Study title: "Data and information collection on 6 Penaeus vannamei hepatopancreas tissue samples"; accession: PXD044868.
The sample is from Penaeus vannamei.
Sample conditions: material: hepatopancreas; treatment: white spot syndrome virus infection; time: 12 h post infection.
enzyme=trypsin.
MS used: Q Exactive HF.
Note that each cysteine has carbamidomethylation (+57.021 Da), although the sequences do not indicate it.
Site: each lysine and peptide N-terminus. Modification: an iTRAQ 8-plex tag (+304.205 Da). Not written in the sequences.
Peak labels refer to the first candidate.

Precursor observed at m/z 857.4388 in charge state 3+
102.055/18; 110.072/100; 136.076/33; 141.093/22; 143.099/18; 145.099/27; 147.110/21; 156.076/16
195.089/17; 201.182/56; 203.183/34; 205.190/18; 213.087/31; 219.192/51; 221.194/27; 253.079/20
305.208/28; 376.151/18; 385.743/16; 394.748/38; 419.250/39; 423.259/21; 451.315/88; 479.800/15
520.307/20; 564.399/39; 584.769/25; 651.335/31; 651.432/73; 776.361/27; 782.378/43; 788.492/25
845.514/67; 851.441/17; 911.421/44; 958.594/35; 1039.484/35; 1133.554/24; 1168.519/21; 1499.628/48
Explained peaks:
- E immonium, 102.055
- H immonium, 110.072
- internal GH, 195.089
- y4-18(2+), 385.743
- y4(2+), 394.748
- b1, 419.250
- y5(2+), 423.259
- y1, 451.315
- y6(2+), 479.800
- b2, 520.307
- y2, 564.399
- b3, 651.335
- y3, 651.432
- b4, 782.378
- y4, 788.492
- y5, 845.514
- prec-18(3+), 851.441
- b5, 911.421
- y6, 958.594
- b6, 1039.484
- b7, 1168.519
- b10, 1499.628
Top hit: NTMMEQEESDILGHSLK, probability 99%
Modifications: only the fixed ones
Chemical formula: C94[13C]14H180N28[15N]2O37S2
Theoretical neutral mass: 2569.2977 Da
Mass error: -1.2 ppm
Protein: Putative adenosine deaminase CECR1-like (C7M84_016425, A0A3R7MMM0)
Residues: 39-55
Protein's organism: Penaeus vannamei
Residues whose order the peaks leave open: E8-D10